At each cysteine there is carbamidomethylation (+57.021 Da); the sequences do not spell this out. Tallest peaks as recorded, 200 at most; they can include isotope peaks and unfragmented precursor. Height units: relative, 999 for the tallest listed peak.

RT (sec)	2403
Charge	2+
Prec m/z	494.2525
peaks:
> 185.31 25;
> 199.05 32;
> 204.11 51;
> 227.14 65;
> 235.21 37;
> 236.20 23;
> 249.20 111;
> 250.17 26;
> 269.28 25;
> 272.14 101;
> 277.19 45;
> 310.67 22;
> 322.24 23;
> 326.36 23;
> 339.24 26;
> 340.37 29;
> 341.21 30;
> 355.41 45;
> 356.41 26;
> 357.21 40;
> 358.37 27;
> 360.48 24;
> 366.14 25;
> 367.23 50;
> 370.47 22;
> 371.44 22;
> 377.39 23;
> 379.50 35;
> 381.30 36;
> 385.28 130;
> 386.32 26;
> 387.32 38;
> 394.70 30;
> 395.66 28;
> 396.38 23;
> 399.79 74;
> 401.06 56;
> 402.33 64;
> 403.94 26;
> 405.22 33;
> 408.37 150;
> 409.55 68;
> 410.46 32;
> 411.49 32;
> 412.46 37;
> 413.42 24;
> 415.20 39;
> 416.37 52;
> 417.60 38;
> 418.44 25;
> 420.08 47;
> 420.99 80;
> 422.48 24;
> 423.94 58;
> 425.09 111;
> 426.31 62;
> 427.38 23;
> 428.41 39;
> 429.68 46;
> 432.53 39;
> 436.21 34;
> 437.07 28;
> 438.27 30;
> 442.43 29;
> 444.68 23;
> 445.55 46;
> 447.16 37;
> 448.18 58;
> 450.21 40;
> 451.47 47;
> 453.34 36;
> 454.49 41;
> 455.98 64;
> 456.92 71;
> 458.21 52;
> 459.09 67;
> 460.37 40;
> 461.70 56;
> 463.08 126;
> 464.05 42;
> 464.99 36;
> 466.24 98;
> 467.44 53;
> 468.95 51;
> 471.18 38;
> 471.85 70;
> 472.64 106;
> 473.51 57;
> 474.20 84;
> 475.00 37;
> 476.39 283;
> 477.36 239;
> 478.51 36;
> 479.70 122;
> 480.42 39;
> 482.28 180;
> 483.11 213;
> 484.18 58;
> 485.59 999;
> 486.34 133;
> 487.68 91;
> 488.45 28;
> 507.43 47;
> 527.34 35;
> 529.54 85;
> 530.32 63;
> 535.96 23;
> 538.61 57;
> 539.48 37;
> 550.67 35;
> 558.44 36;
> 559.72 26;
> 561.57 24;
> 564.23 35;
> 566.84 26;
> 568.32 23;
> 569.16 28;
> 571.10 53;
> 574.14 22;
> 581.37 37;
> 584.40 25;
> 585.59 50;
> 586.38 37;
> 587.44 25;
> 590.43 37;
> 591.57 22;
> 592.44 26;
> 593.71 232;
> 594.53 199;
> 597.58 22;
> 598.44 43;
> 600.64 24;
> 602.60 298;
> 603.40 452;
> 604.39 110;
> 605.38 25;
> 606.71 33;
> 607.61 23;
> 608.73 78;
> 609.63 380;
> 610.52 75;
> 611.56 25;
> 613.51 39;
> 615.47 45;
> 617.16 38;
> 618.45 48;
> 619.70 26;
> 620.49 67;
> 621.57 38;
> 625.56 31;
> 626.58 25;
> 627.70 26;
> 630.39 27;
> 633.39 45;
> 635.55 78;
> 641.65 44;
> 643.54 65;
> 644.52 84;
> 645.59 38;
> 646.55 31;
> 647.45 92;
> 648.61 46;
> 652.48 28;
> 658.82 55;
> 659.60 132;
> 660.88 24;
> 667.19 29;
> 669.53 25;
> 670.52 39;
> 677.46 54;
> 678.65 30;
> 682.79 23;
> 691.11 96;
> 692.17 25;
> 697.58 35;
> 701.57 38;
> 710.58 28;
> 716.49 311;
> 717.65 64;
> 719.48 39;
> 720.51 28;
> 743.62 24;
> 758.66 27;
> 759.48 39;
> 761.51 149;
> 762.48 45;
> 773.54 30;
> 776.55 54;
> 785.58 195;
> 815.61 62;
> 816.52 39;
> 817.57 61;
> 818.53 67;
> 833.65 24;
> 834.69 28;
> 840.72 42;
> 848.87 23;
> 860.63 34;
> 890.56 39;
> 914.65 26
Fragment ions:
* 272.14 = b3
* 385.28 = b4
* 386.32 = b4 13C
* 408.37 = y7++
* 482.28 = b5-NH3
* 485.59 = prec-H2O++
* 603.40 = y5
* 604.39 = y5 13C
* 716.49 = y6
* 717.65 = y6 13C
Candidate: GDVINYNGK(+8) (prob. 98%)
Mods: a heavy SILAC label on K9 | Intensity explained: 20% | Bond coverage: 3 of 8 | Taxon: Staphylococcus aureus | Measured neutral mass: 986.490 Da

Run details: Sample species: Staphylococcus aureus subsp. aureus str. Newman. Peptides were generated by digestion with trypsin. Spectra were acquired by CID fragmentation. The fragment scans are low resolution (about ±0.5 m/z).